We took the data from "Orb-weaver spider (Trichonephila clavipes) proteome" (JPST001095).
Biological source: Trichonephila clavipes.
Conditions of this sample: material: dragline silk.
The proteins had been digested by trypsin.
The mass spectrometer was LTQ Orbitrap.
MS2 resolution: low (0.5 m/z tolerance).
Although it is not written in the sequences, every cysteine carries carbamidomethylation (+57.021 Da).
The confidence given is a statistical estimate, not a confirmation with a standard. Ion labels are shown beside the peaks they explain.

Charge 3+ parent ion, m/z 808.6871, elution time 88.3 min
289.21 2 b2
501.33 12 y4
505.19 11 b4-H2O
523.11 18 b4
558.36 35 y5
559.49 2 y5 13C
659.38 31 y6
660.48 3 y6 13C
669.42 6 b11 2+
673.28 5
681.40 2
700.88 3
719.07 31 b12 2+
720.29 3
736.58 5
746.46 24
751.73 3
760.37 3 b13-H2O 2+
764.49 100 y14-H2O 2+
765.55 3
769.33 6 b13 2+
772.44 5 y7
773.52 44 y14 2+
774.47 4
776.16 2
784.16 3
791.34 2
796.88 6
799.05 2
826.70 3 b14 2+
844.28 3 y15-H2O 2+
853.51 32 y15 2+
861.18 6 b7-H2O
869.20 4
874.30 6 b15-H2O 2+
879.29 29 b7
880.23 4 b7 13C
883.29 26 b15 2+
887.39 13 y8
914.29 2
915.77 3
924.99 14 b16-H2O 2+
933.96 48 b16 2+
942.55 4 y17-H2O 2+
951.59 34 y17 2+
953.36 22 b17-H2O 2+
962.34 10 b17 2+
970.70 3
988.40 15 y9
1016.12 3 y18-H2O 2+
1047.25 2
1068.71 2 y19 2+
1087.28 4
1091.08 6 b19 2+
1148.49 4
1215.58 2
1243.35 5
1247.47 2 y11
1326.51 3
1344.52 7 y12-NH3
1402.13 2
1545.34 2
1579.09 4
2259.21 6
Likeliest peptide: CQSFPVCPSNCVTDITGPCPK
Match confidence: confident, 99%
Lower-ranked matches: n/a
Formula: C100H158N28O34S4; Monoisotopic mass: 2423.0378 Da; Precursor mass error: +0.7 ppm; Share of listed intensity explained: 85%; Bond coverage: 13 of 20; Source protein: Spider silk-constituting element SpiCE-NMa2A2 (SpiCE-NMa2A1, A0A8X7BKB1); Location: 84-104; Species: Trichonephila clavipes; Neutral mass: 2423.039 Da